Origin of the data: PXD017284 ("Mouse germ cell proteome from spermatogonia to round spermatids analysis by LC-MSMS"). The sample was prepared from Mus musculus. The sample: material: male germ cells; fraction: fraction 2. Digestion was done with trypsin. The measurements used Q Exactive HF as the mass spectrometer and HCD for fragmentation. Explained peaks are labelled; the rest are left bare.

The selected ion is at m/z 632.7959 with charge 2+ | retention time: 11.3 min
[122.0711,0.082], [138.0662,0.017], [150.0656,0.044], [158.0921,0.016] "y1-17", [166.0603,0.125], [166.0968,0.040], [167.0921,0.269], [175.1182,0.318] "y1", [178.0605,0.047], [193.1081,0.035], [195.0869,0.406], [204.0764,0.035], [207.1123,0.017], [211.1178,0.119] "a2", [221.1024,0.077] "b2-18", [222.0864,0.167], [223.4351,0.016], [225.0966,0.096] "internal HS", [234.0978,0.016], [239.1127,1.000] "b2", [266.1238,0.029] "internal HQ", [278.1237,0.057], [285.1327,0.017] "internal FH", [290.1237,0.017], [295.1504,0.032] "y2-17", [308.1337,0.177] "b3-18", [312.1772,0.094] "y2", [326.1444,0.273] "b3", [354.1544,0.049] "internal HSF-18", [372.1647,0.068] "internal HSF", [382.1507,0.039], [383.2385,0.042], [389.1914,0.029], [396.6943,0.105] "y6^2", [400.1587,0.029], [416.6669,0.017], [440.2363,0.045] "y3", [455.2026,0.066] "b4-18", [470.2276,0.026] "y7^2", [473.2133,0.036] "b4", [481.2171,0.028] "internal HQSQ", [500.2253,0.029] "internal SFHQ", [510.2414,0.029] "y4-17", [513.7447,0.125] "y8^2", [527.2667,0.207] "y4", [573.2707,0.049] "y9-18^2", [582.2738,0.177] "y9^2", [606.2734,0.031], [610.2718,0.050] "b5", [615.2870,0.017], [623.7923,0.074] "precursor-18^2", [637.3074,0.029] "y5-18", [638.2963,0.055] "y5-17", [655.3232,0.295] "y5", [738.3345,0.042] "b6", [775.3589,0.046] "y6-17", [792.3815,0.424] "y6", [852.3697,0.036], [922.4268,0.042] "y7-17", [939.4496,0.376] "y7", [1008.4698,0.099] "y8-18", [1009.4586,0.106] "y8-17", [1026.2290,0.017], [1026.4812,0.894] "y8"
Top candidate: THSFHQSQHR
Chance of being right: 0.99
Alternative assignments: nothing close
Modifications: none
Explained intensity: 78%
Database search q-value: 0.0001
Source protein: Periphilin-1 (Pphln1, Q8K2H1)
Protein positions: 175-184
Organism: Mus musculus
Order taken from the database: none